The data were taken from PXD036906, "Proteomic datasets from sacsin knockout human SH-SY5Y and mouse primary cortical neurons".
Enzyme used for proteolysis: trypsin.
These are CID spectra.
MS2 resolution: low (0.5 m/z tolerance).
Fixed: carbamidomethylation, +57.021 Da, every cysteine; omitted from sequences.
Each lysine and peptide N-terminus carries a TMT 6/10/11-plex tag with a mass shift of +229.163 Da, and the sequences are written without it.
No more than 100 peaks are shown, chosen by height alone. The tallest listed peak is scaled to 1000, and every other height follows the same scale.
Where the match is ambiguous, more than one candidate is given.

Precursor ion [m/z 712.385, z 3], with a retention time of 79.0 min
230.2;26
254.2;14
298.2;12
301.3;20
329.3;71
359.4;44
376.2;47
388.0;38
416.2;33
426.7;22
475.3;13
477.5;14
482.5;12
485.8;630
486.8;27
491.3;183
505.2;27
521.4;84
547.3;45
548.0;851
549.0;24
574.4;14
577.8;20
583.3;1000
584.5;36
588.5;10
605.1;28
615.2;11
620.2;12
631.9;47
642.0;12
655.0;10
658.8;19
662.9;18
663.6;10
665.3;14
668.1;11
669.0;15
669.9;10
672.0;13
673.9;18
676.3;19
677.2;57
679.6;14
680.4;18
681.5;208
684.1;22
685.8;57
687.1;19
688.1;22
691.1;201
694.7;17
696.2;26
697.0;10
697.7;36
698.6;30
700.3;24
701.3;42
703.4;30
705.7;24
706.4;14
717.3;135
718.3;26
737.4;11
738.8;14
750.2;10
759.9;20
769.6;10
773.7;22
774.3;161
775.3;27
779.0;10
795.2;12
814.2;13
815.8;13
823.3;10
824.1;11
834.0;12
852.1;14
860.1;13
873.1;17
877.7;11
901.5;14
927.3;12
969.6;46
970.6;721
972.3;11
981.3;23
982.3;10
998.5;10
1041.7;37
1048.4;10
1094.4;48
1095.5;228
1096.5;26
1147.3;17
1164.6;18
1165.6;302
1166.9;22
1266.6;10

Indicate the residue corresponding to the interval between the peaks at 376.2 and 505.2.
The gap equals 129.0 and corresponds to glutamate (E), which has a residue mass of 129.0.

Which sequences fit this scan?
1. GEPGGGPAELAPVGPDEK - confident

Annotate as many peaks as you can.
mz,ion
376.2,y1
416.2,b2
485.8,y7^2+
491.3,b9^2+
505.2,y2
521.4,y8^2+
548.0,b10^2+
577.8,y9^2+
583.3,b11^2+
631.9,b12^2+
681.5,b13^2+
700.3,y4-NH3
717.3,y4
718.3,y4 M+1
774.3,y5
775.3,y5 M+1
970.6,y7
981.3,b9
982.3,b9 M+1
1041.7,y8
1094.4,b10
1165.6,b11

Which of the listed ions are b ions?
b2, b9, b10, b11, b12 and b13.

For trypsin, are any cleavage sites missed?
Count: 0.

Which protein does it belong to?
Forkhead box protein G1 (Foxg1, Q60987), residues 120 to 137.

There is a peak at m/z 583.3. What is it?
At m/z 583.3 the ion is b11^2+, which denotes the first 11 residues (GEPGGGPAELA), charge 2+.